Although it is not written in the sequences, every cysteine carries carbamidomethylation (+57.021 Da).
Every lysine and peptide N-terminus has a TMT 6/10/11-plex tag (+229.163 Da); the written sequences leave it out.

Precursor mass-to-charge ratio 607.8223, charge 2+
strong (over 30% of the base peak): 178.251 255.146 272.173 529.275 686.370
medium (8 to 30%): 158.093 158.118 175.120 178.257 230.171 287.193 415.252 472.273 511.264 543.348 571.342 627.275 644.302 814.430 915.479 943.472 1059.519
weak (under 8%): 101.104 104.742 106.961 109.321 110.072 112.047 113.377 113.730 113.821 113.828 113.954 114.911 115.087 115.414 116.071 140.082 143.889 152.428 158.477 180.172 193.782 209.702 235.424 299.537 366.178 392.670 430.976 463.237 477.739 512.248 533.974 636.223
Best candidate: GQGVN(deam)QEPR
Posterior probability: 99%
Calculated monoisotopic mass: 1213.6254 Da | Mass error: +3.8 ppm | Cleavages seen: 8 of 8 | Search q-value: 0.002 | Taxon: Desulfitobacterium hafniense | Precursor neutral mass: 1213.630 Da
Explained peaks:
y2+: 272.173
y4+: 529.275
b5+: 686.370
y2-NH3+: 255.146
b7+: 943.472
y1+: 175.120
a4+: 543.348
b4+: 571.342
b3+: 472.273
b6+: 814.430
b2+: 415.252
tag ion: 230.171
a7+: 915.479
b1+: 287.193
y4-H2O+: 511.264
y1-NH3+: 158.093
y5+: 644.302
y5-NH3+: 627.275
y4-NH3+: 512.248

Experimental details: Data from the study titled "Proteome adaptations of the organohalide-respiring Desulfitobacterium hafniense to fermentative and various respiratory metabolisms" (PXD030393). The sample was obtained from Desulfitobacterium hafniense DCB-2. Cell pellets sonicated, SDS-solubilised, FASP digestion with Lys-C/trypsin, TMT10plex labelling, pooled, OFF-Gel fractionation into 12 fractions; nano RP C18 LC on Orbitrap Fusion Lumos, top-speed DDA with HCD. Sample conditions: strain: DCB-2; material: cells; extract: OFF-Gel peptide fraction; fraction: 01. Proteolysis: trypsin. Mass spectrometer: Orbitrap Fusion Lumos. Fragmentation method: HCD.